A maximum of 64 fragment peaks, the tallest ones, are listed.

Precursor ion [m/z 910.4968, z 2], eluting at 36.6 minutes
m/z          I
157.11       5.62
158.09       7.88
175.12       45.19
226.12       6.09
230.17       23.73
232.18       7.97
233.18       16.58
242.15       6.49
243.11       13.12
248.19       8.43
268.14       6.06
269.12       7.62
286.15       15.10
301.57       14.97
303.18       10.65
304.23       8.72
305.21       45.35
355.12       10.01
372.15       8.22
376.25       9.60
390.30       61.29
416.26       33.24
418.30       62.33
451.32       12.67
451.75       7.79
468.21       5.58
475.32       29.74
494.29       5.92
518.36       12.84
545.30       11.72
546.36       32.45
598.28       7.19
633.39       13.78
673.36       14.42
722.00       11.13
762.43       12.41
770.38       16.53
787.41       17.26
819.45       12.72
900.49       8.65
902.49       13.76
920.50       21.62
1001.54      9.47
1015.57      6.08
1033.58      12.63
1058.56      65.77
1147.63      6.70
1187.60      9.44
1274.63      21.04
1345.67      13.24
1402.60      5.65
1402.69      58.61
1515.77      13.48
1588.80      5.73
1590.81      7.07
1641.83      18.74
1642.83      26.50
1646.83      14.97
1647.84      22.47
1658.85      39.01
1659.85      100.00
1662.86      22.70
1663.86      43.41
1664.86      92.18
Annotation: y1 175.12, y2 303.18, y3 416.26, y4 545.30, y5 673.36, y6 787.41, y7 900.49, y8 1001.54, y9 1058.56, y10 1187.60, y11 1274.63, y12 1345.67, y13 1402.69, b1 418.30, b2 475.32, b3 546.36, b4 633.39, b5 762.43, b6 819.45, b7 920.50, b8 1033.58, b9 1147.63, y1-H2O 157.11, y1-NH3 158.09, y2-NH3 286.15, y6-NH3 770.38, b7-H2O 902.49, b8-H2O 1015.57, a1 390.30, a3 518.36, internal-IQ 242.15, internal-NQ 243.11, internal-NQE 372.15, whole tag 305.21
Proposed peptide: (+304.21)-LGASEGTINQEIQR, probability 99%
Modifications: a TMTpro tag on the N-terminus | Chemical formula: C70[13C]7H131N21[15N]2O27 | Bonds covered: 13 of 13 | Measured neutral mass: 1818.979 Da

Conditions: Sample organism: Rattus norvegicus. Conditions of this sample: material: whole brain. Proteins were digested with trypsin. Acquisition: HCD on Orbitrap Fusion.